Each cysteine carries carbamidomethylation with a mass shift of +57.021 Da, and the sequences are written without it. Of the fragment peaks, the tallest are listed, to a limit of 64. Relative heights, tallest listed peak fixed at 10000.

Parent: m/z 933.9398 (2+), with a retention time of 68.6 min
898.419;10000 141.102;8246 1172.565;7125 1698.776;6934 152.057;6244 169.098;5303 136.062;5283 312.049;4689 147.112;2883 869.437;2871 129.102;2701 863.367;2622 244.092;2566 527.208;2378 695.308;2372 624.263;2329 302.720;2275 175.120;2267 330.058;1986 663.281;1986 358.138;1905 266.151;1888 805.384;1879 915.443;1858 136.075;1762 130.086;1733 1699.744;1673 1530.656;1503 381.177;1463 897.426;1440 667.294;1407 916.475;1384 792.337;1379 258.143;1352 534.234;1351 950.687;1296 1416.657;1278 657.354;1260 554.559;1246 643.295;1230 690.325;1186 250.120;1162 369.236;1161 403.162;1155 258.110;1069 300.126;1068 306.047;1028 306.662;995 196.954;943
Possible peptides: {"APPADNEPIVAEEEEEK": "confident, 99%"}
Elemental formula: C79H123N19O33
Calculated mass: 1865.8531 Da
Precursor error: +6.4 ppm
Bond coverage: 10 of 16
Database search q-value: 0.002
Species: Caenorhabditis elegans
Fragment matches: y1 147.112, y4 534.234, y5 663.281, y7 863.367, y10 1172.565, y13 1530.656, y15 1698.776, y16^2 898.419, b2 169.098, b3 266.151, b7 695.308, b8 792.337, y1-H2O 129.102, y1-NH3 130.086, y2-H2O 258.143, a2 141.102, int(NE) 244.092, int(PPAD) 381.177, int(PADNE) 527.208, int(PPADNE) 624.263

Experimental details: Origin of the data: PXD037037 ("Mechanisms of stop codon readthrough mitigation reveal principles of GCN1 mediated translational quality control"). The study covers Caenorhabditis elegans and Homo sapiens. Proteins were proteolysed with trypsin. Instrument = Q Exactive HF; fragmentation = HCD.